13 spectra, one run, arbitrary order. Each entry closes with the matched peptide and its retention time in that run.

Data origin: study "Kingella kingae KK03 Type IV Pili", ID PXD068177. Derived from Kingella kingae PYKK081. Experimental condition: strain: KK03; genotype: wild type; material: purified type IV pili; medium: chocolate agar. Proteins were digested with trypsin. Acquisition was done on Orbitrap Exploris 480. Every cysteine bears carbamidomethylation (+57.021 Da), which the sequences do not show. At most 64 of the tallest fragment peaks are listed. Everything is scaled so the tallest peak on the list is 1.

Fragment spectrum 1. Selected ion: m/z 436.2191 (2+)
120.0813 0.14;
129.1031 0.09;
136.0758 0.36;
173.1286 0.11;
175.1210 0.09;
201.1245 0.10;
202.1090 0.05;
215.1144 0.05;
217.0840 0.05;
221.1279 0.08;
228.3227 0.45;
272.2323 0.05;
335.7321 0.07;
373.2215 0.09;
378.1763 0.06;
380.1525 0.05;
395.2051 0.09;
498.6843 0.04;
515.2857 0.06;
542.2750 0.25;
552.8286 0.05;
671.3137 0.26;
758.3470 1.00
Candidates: {"ISEFYGR": "high, 99%"}
Annotation:
120.08 immonium F
136.08 immonium Y
173.13 a2+
175.12 y1+
201.12 b2+
215.11 y2-NH3+
217.08 int(SE)
378.18 y3-NH3+
395.21 y3+
542.28 y4+
671.31 y5+
758.35 y6+
RT: 43.3 min

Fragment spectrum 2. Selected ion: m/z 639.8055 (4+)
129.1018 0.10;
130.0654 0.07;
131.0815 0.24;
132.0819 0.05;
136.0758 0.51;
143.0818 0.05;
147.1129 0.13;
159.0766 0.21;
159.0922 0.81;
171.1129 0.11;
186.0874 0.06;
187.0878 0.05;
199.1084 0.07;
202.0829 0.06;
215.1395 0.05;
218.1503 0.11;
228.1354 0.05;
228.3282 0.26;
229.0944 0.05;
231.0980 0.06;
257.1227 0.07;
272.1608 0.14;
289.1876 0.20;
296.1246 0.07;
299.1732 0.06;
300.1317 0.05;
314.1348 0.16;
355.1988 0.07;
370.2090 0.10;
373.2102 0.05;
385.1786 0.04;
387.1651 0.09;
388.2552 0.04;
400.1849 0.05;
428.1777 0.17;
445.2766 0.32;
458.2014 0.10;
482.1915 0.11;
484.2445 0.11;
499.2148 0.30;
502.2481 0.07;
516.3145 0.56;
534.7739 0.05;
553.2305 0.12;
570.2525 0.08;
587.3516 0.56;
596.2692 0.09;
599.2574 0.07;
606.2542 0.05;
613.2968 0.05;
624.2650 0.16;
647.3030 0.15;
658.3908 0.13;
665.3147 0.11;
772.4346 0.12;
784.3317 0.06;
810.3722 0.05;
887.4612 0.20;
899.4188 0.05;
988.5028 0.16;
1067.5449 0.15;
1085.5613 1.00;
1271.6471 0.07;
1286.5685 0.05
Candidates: {"SALTEYYASNNAWPTDNAAAGVAAK": "high, 99%"}
Annotation:
129.10 y1-H2O+
131.08 a2+
136.08 immonium Y
143.08 int(AA)
147.11 y1+
159.08 b2+
159.09 immonium W
171.11 int(VA)
186.09 int(NA)
199.11 int(PT)
202.08 int(SN)
215.14 int(LT)
218.15 y2+
228.14 int(AGV)
229.09 int(NN)
231.10 int(TE)
257.12 int(NAA)
272.16 b3+
289.19 y3+
296.12 int(PTD-H2O)
299.17 int(AAGV)
300.13 int(NNA)
314.13 int(PTD)
355.20 b4-H2O+
373.21 b4+
387.17 int(ASNN)
388.26 y4+
428.18 int(PTDN)
445.28 y5+
484.24 b5-H2O+
499.21 int(PTDNA)
502.25 b5+
516.31 y6+
534.77 y12-NH3++
570.25 int(PTDNAA)
587.35 y7+
647.30 b6-H2O+
658.39 y8+
665.31 b6+
772.43 y9+
810.37 b7-H2O+
887.46 y10+
899.42 b8+
988.50 y11+
1067.54 y12-H2O+
1085.56 y12+
1271.65 y13+
RT: 79.5 min

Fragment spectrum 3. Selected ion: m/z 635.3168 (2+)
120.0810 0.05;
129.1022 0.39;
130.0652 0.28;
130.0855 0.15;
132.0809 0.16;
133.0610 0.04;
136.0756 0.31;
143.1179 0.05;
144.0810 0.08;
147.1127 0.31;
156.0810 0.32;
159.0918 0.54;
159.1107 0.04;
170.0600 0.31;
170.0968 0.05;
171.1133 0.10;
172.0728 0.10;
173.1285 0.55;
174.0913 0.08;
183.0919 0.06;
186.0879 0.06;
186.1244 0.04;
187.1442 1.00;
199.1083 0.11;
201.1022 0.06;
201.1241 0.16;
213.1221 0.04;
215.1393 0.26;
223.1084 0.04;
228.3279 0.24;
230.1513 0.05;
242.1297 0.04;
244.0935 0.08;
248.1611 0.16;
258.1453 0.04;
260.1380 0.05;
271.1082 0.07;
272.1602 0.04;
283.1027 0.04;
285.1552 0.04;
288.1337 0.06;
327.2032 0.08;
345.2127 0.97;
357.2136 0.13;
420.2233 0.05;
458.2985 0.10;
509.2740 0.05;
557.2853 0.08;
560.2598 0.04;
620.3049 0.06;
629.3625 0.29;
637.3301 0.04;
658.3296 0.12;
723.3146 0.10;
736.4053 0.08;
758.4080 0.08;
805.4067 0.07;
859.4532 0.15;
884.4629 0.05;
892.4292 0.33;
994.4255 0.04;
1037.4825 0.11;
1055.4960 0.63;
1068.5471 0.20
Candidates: {"TLYSFTHSWK": "high, 99%"}
Annotation:
120.08 immonium F
129.10 y1-H2O+
130.09 y1-NH3+
136.08 immonium Y
147.11 y1+
159.09 immonium W
187.14 a2+
215.14 b2+
420.22 y3+
557.29 y4+
658.33 y5+
805.41 y6+
892.43 y7+
1037.48 y8-H2O+
1055.50 y8+
RT: 61.1 min

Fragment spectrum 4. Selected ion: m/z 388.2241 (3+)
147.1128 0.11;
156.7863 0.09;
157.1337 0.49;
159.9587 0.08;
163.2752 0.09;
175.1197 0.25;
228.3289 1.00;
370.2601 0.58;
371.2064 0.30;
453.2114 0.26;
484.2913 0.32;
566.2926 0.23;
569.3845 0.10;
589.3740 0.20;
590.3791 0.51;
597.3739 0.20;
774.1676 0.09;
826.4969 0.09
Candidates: {"VRDLIIYDR": "high, 99%"}
Annotation:
175.12 y1+
371.21 b3+
453.21 y3+
484.29 b4+
566.29 y4+
597.37 b5+
RT: 52.7 min

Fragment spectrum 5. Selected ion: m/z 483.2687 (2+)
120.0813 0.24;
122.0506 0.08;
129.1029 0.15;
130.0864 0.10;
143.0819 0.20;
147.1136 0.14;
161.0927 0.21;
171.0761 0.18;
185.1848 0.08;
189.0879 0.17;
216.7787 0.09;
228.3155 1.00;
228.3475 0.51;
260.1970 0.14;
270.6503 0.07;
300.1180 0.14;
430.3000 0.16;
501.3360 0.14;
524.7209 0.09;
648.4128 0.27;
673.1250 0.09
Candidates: {"STEFAAVLK": "high, 99%"}
Annotation:
120.08 immonium F
129.10 y1-H2O+
130.09 y1-NH3+
143.08 int(AA)
147.11 y1+
161.09 a2+
171.08 b2-H2O+
189.09 b2+
260.20 y2+
300.12 b3-H2O+
430.30 y4+
501.34 y5+
648.41 y6+
RT: 60.5 min

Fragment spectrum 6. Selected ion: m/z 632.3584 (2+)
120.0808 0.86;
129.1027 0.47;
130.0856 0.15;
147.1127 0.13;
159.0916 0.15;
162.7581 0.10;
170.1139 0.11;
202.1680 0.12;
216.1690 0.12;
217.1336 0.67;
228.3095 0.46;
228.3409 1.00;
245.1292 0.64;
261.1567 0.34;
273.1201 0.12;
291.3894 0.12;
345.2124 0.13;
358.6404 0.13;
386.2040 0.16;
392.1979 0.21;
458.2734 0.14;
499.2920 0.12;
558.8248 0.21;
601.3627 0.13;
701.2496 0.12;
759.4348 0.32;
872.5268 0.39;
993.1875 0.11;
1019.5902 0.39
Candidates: {"FPFLSANIINK": "high, 99%"}
Annotation:
120.08 immonium F
129.10 y1-H2O+
130.09 y1-NH3+
147.11 y1+
217.13 a2+
245.13 b2+
261.16 y2+
273.12 int(SAN)
386.20 int(LSAN)
392.20 b3+
558.82 y10++
601.36 y5+
759.43 y7+
872.53 y8+
1019.59 y9+
RT: 85.2 min

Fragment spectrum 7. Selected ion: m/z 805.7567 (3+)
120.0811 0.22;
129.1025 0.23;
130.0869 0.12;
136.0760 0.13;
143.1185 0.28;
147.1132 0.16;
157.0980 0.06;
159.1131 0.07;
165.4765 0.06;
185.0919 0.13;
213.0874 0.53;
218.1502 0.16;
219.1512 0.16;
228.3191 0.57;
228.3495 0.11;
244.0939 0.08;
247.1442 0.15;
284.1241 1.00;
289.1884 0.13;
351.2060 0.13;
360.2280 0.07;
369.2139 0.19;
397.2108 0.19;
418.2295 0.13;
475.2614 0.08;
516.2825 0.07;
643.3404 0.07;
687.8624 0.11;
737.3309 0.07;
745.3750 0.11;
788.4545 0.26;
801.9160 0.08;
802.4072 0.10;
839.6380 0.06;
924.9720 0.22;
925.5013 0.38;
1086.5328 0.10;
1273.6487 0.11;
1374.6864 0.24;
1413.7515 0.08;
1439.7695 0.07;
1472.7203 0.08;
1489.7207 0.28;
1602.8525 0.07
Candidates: {"GLPDAIFVIDTGYQHGTLVEAAK": "high, 99%"}
Annotation:
120.08 immonium F
129.10 y1-H2O+
130.09 y1-NH3+
136.08 immonium Y
143.12 a2+
147.11 y1+
185.09 int(PD-CO)
213.09 int(PD)
218.15 y2+
219.15 int(FV-CO)
247.14 int(FV)
284.12 int(PDA)
289.19 y3+
360.23 int(IFV)
397.21 int(LPDA)
418.23 y4+
687.86 y13++
745.38 y14++
788.45 y8+
801.92 y15++
924.97 y17++
925.50 y9+
1273.65 y12+
1374.69 y13+
1472.72 b14-H2O+
1489.72 y14+
RT: 87.8 min

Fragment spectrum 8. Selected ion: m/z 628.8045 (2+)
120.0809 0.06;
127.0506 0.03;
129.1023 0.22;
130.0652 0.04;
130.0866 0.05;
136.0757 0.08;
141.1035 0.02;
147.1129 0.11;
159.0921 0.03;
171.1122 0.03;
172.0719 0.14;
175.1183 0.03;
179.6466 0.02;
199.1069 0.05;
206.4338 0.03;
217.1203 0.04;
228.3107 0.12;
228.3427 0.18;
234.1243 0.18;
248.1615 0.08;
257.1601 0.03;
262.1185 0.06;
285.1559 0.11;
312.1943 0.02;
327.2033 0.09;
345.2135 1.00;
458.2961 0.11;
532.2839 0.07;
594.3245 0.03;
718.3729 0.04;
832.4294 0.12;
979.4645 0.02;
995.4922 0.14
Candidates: {"NFYNSVSAQAR": "high, 99%"}
Annotation:
120.08 immonium F
136.08 immonium Y
175.12 y1+
234.12 a2+
262.12 b2+
532.28 y5+
832.43 y8+
995.49 y9+
RT: 48.2 min

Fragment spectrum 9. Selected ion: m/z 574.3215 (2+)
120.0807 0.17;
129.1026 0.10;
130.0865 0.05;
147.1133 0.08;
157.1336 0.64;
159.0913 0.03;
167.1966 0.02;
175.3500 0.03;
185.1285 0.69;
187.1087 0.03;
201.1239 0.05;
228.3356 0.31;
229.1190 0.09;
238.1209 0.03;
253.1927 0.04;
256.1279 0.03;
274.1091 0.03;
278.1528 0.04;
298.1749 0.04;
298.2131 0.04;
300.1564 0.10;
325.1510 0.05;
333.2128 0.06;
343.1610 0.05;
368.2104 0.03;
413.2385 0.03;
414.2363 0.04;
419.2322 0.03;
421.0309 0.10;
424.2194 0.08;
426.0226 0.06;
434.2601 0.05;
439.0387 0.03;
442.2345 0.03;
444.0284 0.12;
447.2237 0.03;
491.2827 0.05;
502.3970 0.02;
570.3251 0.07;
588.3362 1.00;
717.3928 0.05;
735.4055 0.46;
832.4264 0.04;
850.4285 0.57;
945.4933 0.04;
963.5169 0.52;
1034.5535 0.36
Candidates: {"IALDFPGTSVK": "high, 99%"}
Annotation:
120.08 immonium F
129.10 y1-H2O+
130.09 y1-NH3+
147.11 y1+
157.13 a2+
185.13 b2+
187.11 int(SV)
201.12 int(LD-CO)
229.12 int(LD)
238.12 int(PGT-H2O)
256.13 int(PGT)
298.21 b3+
300.16 int(ALD)
333.21 y3+
343.16 int(PGTS)
368.21 y7++
413.24 b4+
434.26 y4+
447.22 int(ALDF)
491.28 y5+
570.33 y6-H2O+
588.34 y6+
717.39 y7-H2O+
735.41 y7+
832.43 y8-H2O+
850.43 y8+
963.52 y9+
1034.55 y10+
RT: 75.3 min

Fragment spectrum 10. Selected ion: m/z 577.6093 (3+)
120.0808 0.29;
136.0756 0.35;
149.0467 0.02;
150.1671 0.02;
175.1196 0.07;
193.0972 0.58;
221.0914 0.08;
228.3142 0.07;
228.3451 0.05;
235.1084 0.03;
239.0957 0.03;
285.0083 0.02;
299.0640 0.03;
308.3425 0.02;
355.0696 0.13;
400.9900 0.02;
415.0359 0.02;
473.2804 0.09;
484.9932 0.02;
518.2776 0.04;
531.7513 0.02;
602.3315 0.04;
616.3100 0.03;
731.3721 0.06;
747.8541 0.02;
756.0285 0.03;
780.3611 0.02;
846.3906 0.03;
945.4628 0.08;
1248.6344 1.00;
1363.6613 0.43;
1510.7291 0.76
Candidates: {"GYFDFRVDEEGLQR": "high, 99%"}
Annotation:
120.08 immonium F
136.08 immonium Y
175.12 y1+
193.10 a2+
221.09 b2+
473.28 y4+
602.33 y5+
616.31 y10-NH3++
731.37 y6+
846.39 y7+
945.46 y8+
1248.63 y10+
1363.66 y11+
1510.73 y12+
RT: 77.9 min

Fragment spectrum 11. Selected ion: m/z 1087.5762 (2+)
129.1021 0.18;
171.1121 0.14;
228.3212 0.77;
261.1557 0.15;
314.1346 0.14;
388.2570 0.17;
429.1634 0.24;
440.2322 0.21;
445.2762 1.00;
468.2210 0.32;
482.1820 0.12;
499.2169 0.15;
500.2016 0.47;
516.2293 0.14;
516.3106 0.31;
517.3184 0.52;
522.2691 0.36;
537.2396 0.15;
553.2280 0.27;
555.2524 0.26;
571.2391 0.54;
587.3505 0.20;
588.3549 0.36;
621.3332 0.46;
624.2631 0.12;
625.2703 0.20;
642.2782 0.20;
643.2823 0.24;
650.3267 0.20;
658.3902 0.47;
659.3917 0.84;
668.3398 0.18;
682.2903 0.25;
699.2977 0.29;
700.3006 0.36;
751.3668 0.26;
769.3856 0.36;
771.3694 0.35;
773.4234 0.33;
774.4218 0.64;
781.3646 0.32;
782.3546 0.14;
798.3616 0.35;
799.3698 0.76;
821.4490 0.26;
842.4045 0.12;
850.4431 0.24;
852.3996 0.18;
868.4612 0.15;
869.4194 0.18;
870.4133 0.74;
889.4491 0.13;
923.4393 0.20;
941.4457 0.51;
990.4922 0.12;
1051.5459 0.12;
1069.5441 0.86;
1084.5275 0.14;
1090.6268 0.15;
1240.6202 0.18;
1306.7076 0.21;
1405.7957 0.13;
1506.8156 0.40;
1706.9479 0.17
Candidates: {"GSSVHSLTVTDGVITVVFNNK": "high, 99%"}
Annotation:
129.10 y1-H2O+
261.16 y2+
468.22 b5+
522.27 y4+
537.24 b6-H2O+
555.25 b6+
621.33 y5+
650.33 b7-H2O+
668.34 b7+
751.37 b8-H2O+
769.39 b8+
821.45 y7+
850.44 b9-H2O+
868.46 b9+
1084.53 b11+
1090.63 y10+
1240.62 b13+
1306.71 y12+
1506.82 y14+
1706.95 y16+
RT: 82.1 min

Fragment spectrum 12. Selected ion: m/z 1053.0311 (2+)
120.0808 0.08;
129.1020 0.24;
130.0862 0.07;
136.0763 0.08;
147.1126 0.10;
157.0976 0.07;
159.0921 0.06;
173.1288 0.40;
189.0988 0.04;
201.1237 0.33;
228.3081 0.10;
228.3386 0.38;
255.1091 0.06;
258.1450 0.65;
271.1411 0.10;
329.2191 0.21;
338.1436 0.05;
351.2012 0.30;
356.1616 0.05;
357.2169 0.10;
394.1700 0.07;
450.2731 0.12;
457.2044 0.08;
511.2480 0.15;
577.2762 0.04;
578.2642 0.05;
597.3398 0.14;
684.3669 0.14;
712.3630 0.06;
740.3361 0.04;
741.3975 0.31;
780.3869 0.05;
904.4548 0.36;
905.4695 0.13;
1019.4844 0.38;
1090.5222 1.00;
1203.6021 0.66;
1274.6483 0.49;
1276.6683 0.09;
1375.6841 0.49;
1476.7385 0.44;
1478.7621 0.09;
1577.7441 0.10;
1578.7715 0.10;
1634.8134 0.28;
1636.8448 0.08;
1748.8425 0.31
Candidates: {"TVGVNGTTTAIADYGSFVGFK": "high, 99%"}
Annotation:
120.08 immonium F
129.10 y1-H2O+
130.09 y1-NH3+
136.08 immonium Y
147.11 y1+
157.10 int(VG)
173.13 a2+
201.12 b2+
258.15 b3+
271.14 int(GVN)
329.22 a4+
351.20 y3+
357.22 b4+
450.27 y4+
511.25 b6-NH3+
597.34 y5+
684.37 y6+
712.36 b8-H2O+
741.40 y7+
780.39 y15-H2O++
904.45 y8+
1019.48 y9+
1090.52 y10+
1203.60 y11+
1274.65 y12+
1375.68 y13+
1476.74 y14+
1634.81 y16+
1748.84 y17+
RT: 87.3 min

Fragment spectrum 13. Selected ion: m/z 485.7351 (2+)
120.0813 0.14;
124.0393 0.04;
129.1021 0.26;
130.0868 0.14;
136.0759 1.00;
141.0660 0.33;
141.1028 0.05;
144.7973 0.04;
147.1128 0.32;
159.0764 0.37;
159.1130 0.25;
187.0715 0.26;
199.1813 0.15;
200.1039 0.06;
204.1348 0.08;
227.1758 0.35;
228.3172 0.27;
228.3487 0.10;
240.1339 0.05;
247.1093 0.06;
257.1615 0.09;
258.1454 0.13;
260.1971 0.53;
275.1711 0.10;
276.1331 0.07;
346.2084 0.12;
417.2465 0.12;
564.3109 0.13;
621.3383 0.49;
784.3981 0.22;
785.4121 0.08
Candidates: {"GEYGFAAQK": "high, 99%"}
Annotation:
120.08 immonium F
129.10 y1-H2O+
130.09 y1-NH3+
136.08 immonium Y
147.11 y1+
159.08 a2+
187.07 b2+
200.10 int(AQ)
257.16 y2-H2O+
258.15 y2-NH3+
275.17 y2+
276.13 int(GFA)
346.21 y3+
417.25 y4+
564.31 y5+
621.34 y6+
784.40 y7+
RT: 38.0 min